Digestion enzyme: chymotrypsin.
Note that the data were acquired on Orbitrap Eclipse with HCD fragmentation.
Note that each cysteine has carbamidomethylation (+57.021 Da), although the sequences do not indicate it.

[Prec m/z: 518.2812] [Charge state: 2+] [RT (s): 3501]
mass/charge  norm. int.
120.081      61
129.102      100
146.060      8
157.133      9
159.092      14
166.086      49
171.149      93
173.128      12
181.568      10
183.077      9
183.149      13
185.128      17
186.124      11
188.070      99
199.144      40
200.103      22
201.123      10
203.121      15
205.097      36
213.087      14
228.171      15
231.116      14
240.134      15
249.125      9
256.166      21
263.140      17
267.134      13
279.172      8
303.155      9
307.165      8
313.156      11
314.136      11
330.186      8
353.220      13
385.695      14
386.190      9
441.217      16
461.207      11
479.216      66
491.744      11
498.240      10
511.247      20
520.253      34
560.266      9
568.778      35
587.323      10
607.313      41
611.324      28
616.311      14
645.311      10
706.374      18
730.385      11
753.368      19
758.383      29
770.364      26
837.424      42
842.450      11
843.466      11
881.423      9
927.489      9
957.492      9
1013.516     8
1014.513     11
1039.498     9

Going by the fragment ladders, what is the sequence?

For precursor m/z 518.2812 and charge 2+: neutral mass 1034.548 Da.

The y-ion series, read from the C-terminus, with a start of 19.018 (water plus a proton):
y1 166.086: +147.068 = F
y2 267.134: +101.048 = T
y4 479.216: +212.082 = a gap that fits D + P (order open)
y5 607.313: +128.097 = K
y6 706.374: +99.061 = V
y7 837.424: +131.050 = M
The last y ion falls 198.13 short of MH+, which corresponds to maybe V + V

The b series is read from the N-terminus and starts from a proton (1.007):
b2 199.144: +198.137 = maybe V + V
b3 330.186: +131.042 = M

Sequence with mass gaps: [gap 198.137]MVK[gap 212.082]TF.

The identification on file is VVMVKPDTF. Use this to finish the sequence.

198.137: VV, 198.137 by calculation
212.082: PD, 212.080 by calculation
Whole peptide: calculated 1034.547 Da, measured 1034.548.

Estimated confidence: near certain
Matched peaks:
| m/z | ion |
|---|---|
| 166.086 | y1 |
| 267.134 | y2 |
| 479.216 | y4 |
| 607.313 | y5 |
| 706.374 | y6 |
| 837.424 | y7 |
| 199.144 | b2 |
| 330.186 | b3 |
| 249.125 | y2-H2O |
| 461.207 | y4-H2O |
| 171.149 | a2 |
| 314.136 | int PDT |
| 120.081 | immonium F |